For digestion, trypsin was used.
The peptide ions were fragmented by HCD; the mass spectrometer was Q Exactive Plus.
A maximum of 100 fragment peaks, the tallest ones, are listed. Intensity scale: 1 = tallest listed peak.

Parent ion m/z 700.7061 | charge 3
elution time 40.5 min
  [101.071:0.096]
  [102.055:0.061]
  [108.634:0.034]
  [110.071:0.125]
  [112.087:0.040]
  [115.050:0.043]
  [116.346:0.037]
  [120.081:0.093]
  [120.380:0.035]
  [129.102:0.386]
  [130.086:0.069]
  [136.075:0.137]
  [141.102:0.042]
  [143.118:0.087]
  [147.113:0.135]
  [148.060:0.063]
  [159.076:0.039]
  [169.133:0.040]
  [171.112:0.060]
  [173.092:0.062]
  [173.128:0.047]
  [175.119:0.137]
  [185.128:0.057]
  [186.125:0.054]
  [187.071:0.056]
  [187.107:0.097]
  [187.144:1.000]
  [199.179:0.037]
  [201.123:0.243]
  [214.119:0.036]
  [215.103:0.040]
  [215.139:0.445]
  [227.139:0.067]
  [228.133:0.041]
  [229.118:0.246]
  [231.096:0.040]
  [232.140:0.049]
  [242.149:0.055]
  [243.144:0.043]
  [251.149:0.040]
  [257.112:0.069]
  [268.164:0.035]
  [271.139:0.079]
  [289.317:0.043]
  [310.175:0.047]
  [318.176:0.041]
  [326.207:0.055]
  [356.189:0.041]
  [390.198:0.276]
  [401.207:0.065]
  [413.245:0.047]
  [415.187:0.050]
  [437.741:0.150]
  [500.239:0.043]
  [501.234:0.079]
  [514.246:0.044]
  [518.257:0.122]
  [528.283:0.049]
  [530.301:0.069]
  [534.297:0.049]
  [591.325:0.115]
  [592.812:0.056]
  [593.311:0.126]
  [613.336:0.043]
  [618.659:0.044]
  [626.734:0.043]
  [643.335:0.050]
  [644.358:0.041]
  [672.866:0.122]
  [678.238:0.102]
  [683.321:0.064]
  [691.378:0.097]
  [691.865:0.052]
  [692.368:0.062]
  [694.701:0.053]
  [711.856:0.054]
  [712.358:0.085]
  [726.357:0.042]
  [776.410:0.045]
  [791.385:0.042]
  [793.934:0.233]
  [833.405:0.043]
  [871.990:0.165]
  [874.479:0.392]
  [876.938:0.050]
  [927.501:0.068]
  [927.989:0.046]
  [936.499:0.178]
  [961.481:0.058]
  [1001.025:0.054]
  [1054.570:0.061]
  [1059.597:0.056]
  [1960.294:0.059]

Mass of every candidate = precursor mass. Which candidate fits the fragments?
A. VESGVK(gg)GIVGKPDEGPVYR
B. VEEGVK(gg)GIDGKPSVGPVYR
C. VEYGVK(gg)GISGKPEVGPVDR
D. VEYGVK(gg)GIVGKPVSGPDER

B
b and y ion matches: 6 for A, 16 for B, 4 for C and 6 for D.

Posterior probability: 0.99
Assigned peaks: Imm-E at 102.055, Imm-R-NH3 at 112.087, Imm-Y at 136.075, y_1 at 175.119, a_2 at 201.123, b_2 at 229.118, b_4 at 415.187, y_8 2+ at 437.741, b_5 at 514.246, y_10 2+ at 530.301, y_4 at 534.297, y_5 at 591.325, y_12 2+ at 644.358, y_13 2+ at 672.866, parent-H2O 3+ at 694.701, y_14 2+ at 793.934, y_16 2+ at 871.990, y_8 at 874.479, y_17-H2O 2+ at 927.501, y_17-NH3 2+ at 927.989, y_17 2+ at 936.499, y_18 2+ at 1001.025, y_10 at 1059.597